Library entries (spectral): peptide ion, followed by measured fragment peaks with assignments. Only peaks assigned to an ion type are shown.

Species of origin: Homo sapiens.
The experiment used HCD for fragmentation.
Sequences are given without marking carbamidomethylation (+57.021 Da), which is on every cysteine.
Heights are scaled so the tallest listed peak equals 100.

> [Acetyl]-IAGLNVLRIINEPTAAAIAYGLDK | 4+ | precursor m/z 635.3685
129.104	17	y1-18
130.088	5	y1-17
136.078	38	immonium Y
147.115	9	y1
157.136	13	int. AI-28
171.115	10	int. GL
185.131	5	int. AI
207.116	11	int. AY-28
235.110	10	int. AY
244.133	4	y2-18
262.144	23	y2
292.132	10	int. AYG
357.180	4	int. INE
375.232	7	y3
432.251	35	y4
449.208	12	int. YGLD
595.317	62	y5
610.378	5	b11^2+
666.356	100	y6
674.897	25	b12^2+
764.949	30	b14-18^2+
773.953	12	b14^2+
779.439	53	y7
800.969	5	b15-17^2+
809.479	20	b15^2+
809.974	26	b15^2+ M+1
835.981	5	b16-18^2+
844.987	14	b16^2+
845.493	24	b16^2+ M+1
850.479	36	y8
872.006	13	b17-17^2+
879.537	4	b8
880.513	30	b17^2+
921.506	22	y9
992.560	16	y10
1348.817	4	b12
Estimated probability: 99%